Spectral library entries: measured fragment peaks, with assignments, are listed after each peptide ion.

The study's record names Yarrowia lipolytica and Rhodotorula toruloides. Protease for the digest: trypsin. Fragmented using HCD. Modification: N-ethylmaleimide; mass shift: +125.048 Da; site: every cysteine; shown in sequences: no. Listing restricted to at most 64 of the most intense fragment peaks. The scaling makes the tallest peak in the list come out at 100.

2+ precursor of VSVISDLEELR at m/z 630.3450
-----
120.080 ... 3
159.113 ... 9 = a2
169.097 ... 3 = b2-H2O
175.119 ... 3 = y1
178.311 ... 2
178.329 ... 2
185.164 ... 10 = internal VI-CO
187.107 ... 14 = b2
201.123 ... 2 = internal IS
213.159 ... 4 = internal VI
223.145 ... 2
268.165 ... 41 = b3-H2O
282.181 ... 1 = internal SVI-H2O
286.176 ... 11 = b3
288.203 ... 5 = y2
296.382 ... 1
300.192 ... 2 = internal SVI
343.237 ... 2
355.198 ... 2
369.213 ... 2
371.221 ... 1
371.266 ... 6 = a4
399.262 ... 4 = b4
417.248 ... 4 = y3
487.762 ... 2 = y8(2+)
528.288 ... 3 = y9-H2O(2+)
537.297 ... 3 = y9(2+)
546.289 ... 7 = y4
659.374 ... 14 = y5
774.399 ... 20 = y6
843.412 ... 2
861.431 ... 100 = y7
861.626 ... 2
862.422 ... 2
916.873 ... 1
974.515 ... 65 = y8
1073.584 ... 20 = y9
1080.534 ... 1
1160.615 ... 16 = y10
-----
Assignment confidence: 99%

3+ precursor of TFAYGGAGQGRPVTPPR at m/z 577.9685
-----
120.080 ... 3 = immonium F
136.075 ... 3 = immonium Y
175.118 ... 1 = y1
176.106 ... 1
177.101 ... 1
207.112 ... 2
215.138 ... 2
221.127 ... 38 = a2
243.133 ... 2
249.122 ... 18 = b2
320.159 ... 10 = b3
352.197 ... 1 = y3-NH3
369.223 ... 2 = y3
471.583 ... 1 = y14(3+)
532.800 ... 4 = y10(2+)
557.288 ... 1
568.319 ... 3 = y11(2+)
596.830 ... 11 = y12(2+)
625.340 ... 53 = y13(2+)
666.392 ... 3 = y6
684.860 ... 1
706.872 ... 54 = y14(2+)
720.377 ... 2
733.880 ... 1 = y15-NH3(2+)
742.390 ... 100 = y15(2+)
764.323 ... 1
815.923 ... 2 = y16(2+)
911.391 ... 2
912.394 ... 6
1041.431 ... 1
-----
Assignment confidence: 99%

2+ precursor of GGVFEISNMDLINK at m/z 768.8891
-----
120.079 ... 25 = immonium F
129.101 ... 5 = y1-H2O
147.111 ... 6 = y1
169.096 ... 3
175.119 ... 2
178.326 ... 5
186.122 ... 5 = a3
201.122 ... 2 = internal IS
214.117 ... 23 = b3
219.147 ... 3
226.117 ... 3
244.129 ... 3 = y2-NH3
249.121 ... 9 = internal FE-CO
261.154 ... 31 = y2
277.117 ... 28 = internal FE
297.155 ... 3 = internal ISN-H2O
298.139 ... 3
315.165 ... 3 = internal ISN
316.165 ... 4
325.149 ... 3
331.163 ... 3
333.190 ... 8 = a4
343.160 ... 6
361.185 ... 6 = b4
374.238 ... 15 = y3
390.200 ... 5 = internal FEI
391.159 ... 4
438.236 ... 3
445.207 ... 5
448.148 ... 3 = internal SNMD
462.232 ... 15 = a5
472.218 ... 3 = b5-H2O
487.322 ... 12 = y4
490.228 ... 18 = b5
558.290 ... 5
561.232 ... 6
575.318 ... 9 = a6
585.300 ... 5 = b6-H2O
601.327 ... 5
602.350 ... 11 = y5
603.312 ... 8 = b6
633.818 ... 5
653.327 ... 4 = y11-H2O(2+)
662.337 ... 7 = y11(2+)
674.314 ... 6
733.386 ... 11 = y6
739.347 ... 4
739.685 ... 2
759.380 ... 4
787.376 ... 3
847.432 ... 24 = y7
916.450 ... 4 = y8-H2O
917.432 ... 4
934.464 ... 100 = y8
935.442 ... 3
1047.549 ... 72 = y9
1050.449 ... 3 = b10
1081.569 ... 2
1108.523 ... 4
1146.524 ... 2 = b11-NH3
1158.582 ... 5 = y10-H2O
1165.054 ... 3
1176.592 ... 51 = y10
1323.660 ... 23 = y11
-----
Assignment confidence: 99%